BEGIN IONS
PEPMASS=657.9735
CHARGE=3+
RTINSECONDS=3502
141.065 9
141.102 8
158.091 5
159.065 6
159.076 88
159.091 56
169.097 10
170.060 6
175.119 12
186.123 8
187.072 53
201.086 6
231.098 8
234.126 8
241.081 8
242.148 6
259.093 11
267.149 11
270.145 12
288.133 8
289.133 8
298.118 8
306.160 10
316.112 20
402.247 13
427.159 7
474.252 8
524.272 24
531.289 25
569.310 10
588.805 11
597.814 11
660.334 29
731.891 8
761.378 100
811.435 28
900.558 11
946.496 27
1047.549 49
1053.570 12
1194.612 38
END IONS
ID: DAEEWFFTK[+57.0215]TEELNR
Posterior probability: 0.90
Could also be: none in contention
PTMs: carbamidomethylation on K9
Elemental formula: C88H126N22O30
Matched intensity: 75%
Cleavages seen: 10 of 14
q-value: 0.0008
Observed mass: 1970.899 Da
Assignments:
ion	m/z
y6	761.378
a2	159.076
imm(W)	159.091
b2	187.072
y8	1047.549
y9	1194.612
y5	660.334
y7	946.496
y4	531.289
y8^2	524.272
b3	316.112
y3	402.247
y1	175.119
y9-H2O^2	588.805
internal EE	259.093
y9^2	597.814
internal EE-H2O	241.081
internal TE	231.098
internal AE	201.086
y1-NH3	158.091

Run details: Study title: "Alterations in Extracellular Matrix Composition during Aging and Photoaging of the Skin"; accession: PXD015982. The sample derives from Homo sapiens. Conditions of this sample: material: skin, inner arm (sun-protected). The enzyme used for digestion was trypsin. These spectra were measured on LTQ Orbitrap Velos.